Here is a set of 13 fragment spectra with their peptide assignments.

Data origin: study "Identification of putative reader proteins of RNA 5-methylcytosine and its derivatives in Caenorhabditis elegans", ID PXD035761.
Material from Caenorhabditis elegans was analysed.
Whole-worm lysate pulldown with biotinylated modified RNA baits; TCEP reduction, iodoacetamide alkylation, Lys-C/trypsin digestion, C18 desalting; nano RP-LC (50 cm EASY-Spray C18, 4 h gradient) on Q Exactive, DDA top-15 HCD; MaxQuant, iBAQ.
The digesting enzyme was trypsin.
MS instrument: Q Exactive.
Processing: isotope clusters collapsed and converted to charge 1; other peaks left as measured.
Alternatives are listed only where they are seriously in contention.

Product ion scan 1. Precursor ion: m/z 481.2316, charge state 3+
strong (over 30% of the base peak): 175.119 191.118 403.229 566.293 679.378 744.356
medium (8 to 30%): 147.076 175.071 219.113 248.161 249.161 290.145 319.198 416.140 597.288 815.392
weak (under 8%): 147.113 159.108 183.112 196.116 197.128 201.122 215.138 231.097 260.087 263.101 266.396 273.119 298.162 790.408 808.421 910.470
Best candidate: SSSGDVTEIYIDR (confident, 99%)
Calculated monoisotopic mass: 1440.6733 Da
Precursor mass error: -0.2 ppm
Intensity explained: 55%
Bond coverage: 7 of 12
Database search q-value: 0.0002
Observed mass: 1440.673 Da
Peaks accounted for:
* 147.08 = a2
* 175.07 = b2
* 175.12 = y1
* 183.11 = int(VT-18)
* 201.12 = int(VT)
* 231.10 = int(TE)
* 260.09 = int(SGD)
* 273.12 = y2-17
* 290.15 = y2
* 403.23 = y3
* 416.14 = b5-18
* 566.29 = y4
* 679.38 = y5
* 790.41 = y6-18
* 808.42 = y6

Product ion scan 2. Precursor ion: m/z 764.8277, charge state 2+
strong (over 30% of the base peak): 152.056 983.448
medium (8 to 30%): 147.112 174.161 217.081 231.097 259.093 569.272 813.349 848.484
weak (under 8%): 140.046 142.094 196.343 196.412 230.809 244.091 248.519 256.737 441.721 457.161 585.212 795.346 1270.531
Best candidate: EETDAGIEDGSMFK (fairly confident, 90%)
Calculated monoisotopic mass: 1527.6399 Da
Precursor mass error: +0.6 ppm
Intensity explained: 43%
Bond coverage: 5 of 13
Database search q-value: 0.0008
Observed mass: 1527.641 Da
Peaks accounted for:
* 147.11 = y1
* 217.08 = int(TD)
* 231.10 = a2
* 244.09 = int(DAG)
* 259.09 = b2
* 457.16 = b4-18
* 569.27 = y5
* 585.21 = b6-18
* 813.35 = y7
* 983.45 = y9

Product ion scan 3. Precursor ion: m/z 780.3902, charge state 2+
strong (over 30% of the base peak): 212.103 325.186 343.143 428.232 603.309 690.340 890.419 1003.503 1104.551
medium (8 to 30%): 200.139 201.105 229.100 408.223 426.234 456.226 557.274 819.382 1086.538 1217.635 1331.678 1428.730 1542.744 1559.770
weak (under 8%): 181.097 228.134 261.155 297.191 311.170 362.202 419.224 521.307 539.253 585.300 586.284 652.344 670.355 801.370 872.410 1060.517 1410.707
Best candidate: MPNITLAESPSGTNK (confident, 99%)
Calculated monoisotopic mass: 1558.7661 Da
Precursor mass error: -0.2 ppm
Intensity explained: 93%
Bond coverage: 12 of 14
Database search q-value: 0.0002
Observed mass: 1558.766 Da
Peaks accounted for:
* 200.14 = int(NI-28)
* 201.11 = a2
* 212.10 = int(PN)
* 228.13 = int(NI)
* 229.10 = b2
* 261.16 = y2
* 325.19 = int(PNI)
* 343.14 = b3
* 362.20 = y3
* 419.22 = y4
* 426.23 = int(PNIT)
* 428.23 = a4
* 456.23 = b4
* 557.27 = b5
* 585.30 = y6-18
* 586.28 = y6-17
* 603.31 = y6
* 652.34 = b6-18
* 670.36 = b6
* 690.34 = y7
* 801.37 = y8-18
* 819.38 = y8
* 872.41 = y9-18
* 890.42 = y9
* 1003.50 = y10
* 1086.54 = y11-18
* 1104.55 = y11
* 1217.64 = y12
* 1331.68 = y13
* 1410.71 = y14-18
* 1428.73 = y14
* 1559.77 = precursor

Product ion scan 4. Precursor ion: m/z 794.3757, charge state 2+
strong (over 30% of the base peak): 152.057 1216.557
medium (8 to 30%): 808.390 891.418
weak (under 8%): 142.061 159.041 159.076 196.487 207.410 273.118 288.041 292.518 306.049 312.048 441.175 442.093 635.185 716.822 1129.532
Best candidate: ASNVSSSFFASAQER (fairly confident, 90%)
Calculated monoisotopic mass: 1586.7325 Da
Precursor mass error: +2.7 ppm
Intensity explained: 33%
Bond coverage: 5 of 14
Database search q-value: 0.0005
Observed mass: 1586.737 Da
Peaks accounted for:
* 159.08 = b2
* 273.12 = b3
* 808.39 = y7
* 1129.53 = y10
* 1216.56 = y11

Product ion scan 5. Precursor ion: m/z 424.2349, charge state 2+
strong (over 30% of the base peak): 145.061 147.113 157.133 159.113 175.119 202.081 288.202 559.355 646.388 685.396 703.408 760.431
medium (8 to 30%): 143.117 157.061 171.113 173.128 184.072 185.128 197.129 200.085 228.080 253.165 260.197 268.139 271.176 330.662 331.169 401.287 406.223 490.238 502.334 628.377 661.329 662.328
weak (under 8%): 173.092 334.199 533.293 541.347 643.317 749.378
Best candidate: SGGSGTLLR (confident, 99%)
Calculated monoisotopic mass: 846.4559 Da
Precursor mass error: -0.8 ppm
Intensity explained: 66%
Bond coverage: 8 of 8
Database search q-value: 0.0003
Observed mass: 846.455 Da
Peaks accounted for:
* 145.06 = b2
* 175.12 = y1
* 184.07 = b3-18
* 202.08 = b3
* 271.18 = y2-17
* 288.20 = y2
* 401.29 = y3
* 502.33 = y4
* 541.35 = y5-18
* 559.36 = y5
* 628.38 = y6-18
* 646.39 = y6
* 685.40 = y7-18
* 703.41 = y7
* 760.43 = y8

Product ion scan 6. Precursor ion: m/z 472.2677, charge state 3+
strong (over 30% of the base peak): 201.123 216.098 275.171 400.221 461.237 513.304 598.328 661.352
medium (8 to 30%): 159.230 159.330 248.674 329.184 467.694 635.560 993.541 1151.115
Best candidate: SQLAIIQSLADQK (confident, 99%)
Calculated monoisotopic mass: 1413.7827 Da
Precursor mass error: -1.0 ppm
Intensity explained: 70%
Bond coverage: 7 of 12
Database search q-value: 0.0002
Observed mass: 1413.781 Da
Peaks accounted for:
* 201.12 = int(SL)
* 216.10 = b2
* 275.17 = y2
* 329.18 = b3
* 400.22 = b4
* 461.24 = y4
* 513.30 = b5
* 661.35 = y6

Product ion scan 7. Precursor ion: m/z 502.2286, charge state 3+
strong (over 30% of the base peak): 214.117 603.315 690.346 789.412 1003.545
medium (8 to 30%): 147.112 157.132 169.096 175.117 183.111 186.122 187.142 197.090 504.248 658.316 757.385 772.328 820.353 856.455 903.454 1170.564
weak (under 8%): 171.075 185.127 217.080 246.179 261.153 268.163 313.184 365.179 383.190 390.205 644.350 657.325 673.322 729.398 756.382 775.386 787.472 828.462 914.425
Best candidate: QSETSTVHNMENK (fairly confident, 90%)
Calculated monoisotopic mass: 1503.6624 Da
Precursor mass error: +1.1 ppm
Intensity explained: 6%
Bond coverage: 4 of 12
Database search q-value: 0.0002
Observed mass: 1503.664 Da
Peaks accounted for:
* 147.11 = y1
* 261.15 = y2
* 390.21 = y3
* 772.33 = y6

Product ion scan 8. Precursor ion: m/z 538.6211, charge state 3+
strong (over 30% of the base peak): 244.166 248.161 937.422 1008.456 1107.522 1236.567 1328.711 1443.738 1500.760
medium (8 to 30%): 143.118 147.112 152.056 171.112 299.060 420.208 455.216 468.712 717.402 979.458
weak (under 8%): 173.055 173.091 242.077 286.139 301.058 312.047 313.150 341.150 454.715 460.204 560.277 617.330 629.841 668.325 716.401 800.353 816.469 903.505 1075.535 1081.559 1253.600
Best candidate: LGDASPRVIGLDGDTK (fairly confident, 90%)
Calculated monoisotopic mass: 1612.8420 Da
Precursor mass error: -0.4 ppm
Intensity explained: 36%
Bond coverage: 6 of 15
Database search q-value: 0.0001
Observed mass: 1612.841 Da
Peaks accounted for:
* 143.12 = a2
* 147.11 = y1
* 171.11 = b2
* 173.09 = y3-18^2
* 248.16 = y2
* 286.14 = b3
* 420.21 = y4
* 617.33 = b13-18^2
* 1328.71 = y13
* 1443.74 = y14
* 1500.76 = y15

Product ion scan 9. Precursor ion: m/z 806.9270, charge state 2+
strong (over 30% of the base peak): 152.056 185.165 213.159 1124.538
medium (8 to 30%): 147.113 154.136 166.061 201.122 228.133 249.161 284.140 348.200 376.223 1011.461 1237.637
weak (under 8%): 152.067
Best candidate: LVYLLEQTDDYIK (fairly confident, 90%)
Calculated monoisotopic mass: 1611.8396 Da
Precursor mass error: -0.1 ppm
Intensity explained: 49%
Bond coverage: 5 of 12
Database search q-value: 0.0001
Observed mass: 1611.839 Da
Peaks accounted for:
* 147.11 = y1
* 185.17 = a2
* 213.16 = b2
* 376.22 = b3
* 1011.46 = y8
* 1124.54 = y9
* 1237.64 = y10

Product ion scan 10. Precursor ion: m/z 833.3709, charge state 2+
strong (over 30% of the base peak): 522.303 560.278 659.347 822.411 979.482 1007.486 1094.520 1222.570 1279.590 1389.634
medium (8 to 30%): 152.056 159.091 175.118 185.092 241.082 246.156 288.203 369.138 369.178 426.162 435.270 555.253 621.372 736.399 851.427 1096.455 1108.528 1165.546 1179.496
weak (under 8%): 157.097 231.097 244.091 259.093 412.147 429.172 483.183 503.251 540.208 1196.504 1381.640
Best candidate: EEQGGGEQDDVSFLR (confident, 99%)
Calculated monoisotopic mass: 1664.7278 Da
Precursor mass error: -0.3 ppm
Intensity explained: 52%
Bond coverage: 13 of 14
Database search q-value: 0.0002
Observed mass: 1664.727 Da
Peaks accounted for:
* 175.12 = y1
* 231.10 = a2
* 241.08 = b2-18
* 244.09 = int(QD)
* 259.09 = b2
* 288.20 = y2
* 369.14 = b3-18
* 426.16 = b4-18
* 435.27 = y3
* 483.18 = b5-18
* 522.30 = y4
* 540.21 = b6-18
* 621.37 = y5
* 736.40 = y6
* 851.43 = y7
* 979.48 = y8
* 1108.53 = y9
* 1165.55 = y10
* 1222.57 = y11
* 1279.59 = y12
* 1389.63 = y13-18

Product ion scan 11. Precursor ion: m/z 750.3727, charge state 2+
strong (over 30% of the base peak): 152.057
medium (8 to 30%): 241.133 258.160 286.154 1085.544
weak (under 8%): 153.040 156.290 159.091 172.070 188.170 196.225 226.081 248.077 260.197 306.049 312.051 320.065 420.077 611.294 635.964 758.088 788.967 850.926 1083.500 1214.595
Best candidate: WVEPEQNEEVLK (fairly confident, 90%)
Calculated monoisotopic mass: 1498.7304 Da
Precursor mass error: +0.3 ppm
Intensity explained: 31%
Bond coverage: 3 of 11
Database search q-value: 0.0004
Observed mass: 1498.731 Da
Peaks accounted for:
* 159.09 = immonium W
* 258.16 = a2
* 260.20 = y2
* 286.15 = b2
* 1085.54 = y9
* 1214.60 = y10

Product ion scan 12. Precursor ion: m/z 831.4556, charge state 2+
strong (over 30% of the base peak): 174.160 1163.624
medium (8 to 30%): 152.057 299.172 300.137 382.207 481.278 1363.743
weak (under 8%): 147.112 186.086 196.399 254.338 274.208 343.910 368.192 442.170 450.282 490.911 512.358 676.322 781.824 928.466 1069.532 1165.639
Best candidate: NAITVPMSALVDFRK (fairly confident, 90%)
Calculated monoisotopic mass: 1660.8971 Da
Precursor mass error: -0.2 ppm
Intensity explained: 62%
Bond coverage: 5 of 14
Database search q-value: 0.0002
Observed mass: 1660.897 Da
Peaks accounted for:
* 147.11 = y1
* 186.09 = b2
* 299.17 = b3
* 382.21 = b4-18
* 450.28 = y3
* 481.28 = b5-18
* 1163.62 = y10
* 1363.74 = y12

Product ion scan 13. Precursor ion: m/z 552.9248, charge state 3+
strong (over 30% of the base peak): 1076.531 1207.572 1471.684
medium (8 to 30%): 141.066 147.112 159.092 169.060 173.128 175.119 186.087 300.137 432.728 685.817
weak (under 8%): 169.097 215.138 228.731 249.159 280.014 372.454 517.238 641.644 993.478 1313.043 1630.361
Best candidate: GQTYMPDMSRPAFR (fairly confident, 90%)
Calculated monoisotopic mass: 1655.7548 Da
Precursor mass error: -1.4 ppm
Intensity explained: 74%
Bond coverage: 6 of 13
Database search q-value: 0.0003
Observed mass: 1655.753 Da
Peaks accounted for:
* 169.06 = b2-17
* 169.10 = int(PA)
* 175.12 = y1
* 186.09 = b2
* 432.73 = y7^2
* 685.82 = y11^2
* 1076.53 = y9
* 1207.57 = y10
* 1471.68 = y12